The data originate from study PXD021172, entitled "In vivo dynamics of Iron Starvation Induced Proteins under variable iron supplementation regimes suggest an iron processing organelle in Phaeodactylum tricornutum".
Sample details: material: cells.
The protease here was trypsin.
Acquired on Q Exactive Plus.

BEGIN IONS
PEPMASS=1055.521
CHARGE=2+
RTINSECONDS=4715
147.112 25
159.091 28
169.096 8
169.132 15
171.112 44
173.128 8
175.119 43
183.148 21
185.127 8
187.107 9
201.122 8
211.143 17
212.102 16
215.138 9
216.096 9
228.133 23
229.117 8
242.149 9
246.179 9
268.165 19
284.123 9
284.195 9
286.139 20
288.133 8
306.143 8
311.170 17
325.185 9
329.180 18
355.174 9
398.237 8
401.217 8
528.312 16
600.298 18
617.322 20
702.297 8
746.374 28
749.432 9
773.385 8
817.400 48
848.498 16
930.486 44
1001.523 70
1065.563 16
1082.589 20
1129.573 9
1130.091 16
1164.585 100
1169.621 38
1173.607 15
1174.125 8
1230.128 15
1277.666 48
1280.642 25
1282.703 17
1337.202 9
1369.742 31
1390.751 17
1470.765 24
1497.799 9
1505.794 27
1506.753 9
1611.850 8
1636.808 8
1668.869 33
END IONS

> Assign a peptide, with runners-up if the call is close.
1) VADSTMDLLYALAEQQDVK	0.99

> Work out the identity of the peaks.
y1 = 147.112, b2 = 171.112, internal AL = 185.127, internal DL-CO = 201.122, internal DL = 229.117, y2 = 246.179, b3 = 286.139, y5-NH3 = 600.298, y5 = 617.322, y7 = 817.400, y8 = 930.486, y9 = 1001.523, y10 = 1164.585, y11 = 1277.666, y12 = 1390.751, y14 = 1636.808

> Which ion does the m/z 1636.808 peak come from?
m/z 1636.808 is labelled y14, which refers to the last 14 residues (MDLLYALAEQQDVK), charge 1+.

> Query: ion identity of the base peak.
Peak m/z 1164.585 -> y10: the last 10 residues (YALAEQQDVK), charge 1+.